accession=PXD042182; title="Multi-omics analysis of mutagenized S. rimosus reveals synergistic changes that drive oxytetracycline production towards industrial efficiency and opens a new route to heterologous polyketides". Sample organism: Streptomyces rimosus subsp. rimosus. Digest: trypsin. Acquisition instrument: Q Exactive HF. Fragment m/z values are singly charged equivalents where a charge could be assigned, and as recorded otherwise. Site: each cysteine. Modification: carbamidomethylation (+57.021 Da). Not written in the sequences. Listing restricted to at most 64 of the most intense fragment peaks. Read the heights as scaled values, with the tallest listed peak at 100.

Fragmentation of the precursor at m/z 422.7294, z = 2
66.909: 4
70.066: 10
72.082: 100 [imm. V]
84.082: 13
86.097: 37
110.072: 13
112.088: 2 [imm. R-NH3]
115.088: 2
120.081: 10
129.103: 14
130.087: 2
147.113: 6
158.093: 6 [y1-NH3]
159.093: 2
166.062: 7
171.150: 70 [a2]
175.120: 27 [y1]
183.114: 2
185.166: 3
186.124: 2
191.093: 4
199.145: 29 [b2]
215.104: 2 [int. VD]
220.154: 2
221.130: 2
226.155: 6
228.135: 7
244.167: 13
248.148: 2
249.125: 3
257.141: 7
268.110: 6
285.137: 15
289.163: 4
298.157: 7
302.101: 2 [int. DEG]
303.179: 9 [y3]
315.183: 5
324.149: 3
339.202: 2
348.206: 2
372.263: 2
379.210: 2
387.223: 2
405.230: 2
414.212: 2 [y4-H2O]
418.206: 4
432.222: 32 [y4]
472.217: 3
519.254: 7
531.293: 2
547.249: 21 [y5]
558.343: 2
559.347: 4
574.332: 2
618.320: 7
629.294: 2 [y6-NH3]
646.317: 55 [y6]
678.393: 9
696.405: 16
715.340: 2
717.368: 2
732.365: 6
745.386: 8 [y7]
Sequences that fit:
1. VVVDEGAR | 0.99
Elemental formula: C35H61N11O13; Monoisotopic mass: 843.4450 Da; Precursor error: -0.9 ppm; Matched intensity: 56%; Backbone bonds with an ion: 6 of 7; Source protein: DNA-directed RNA polymerase subunit beta (rpoB, A0ABY3Z409); Location: 674-681; Neutral mass: 843.444 Da; Residues whose order the peaks leave open: G6-A7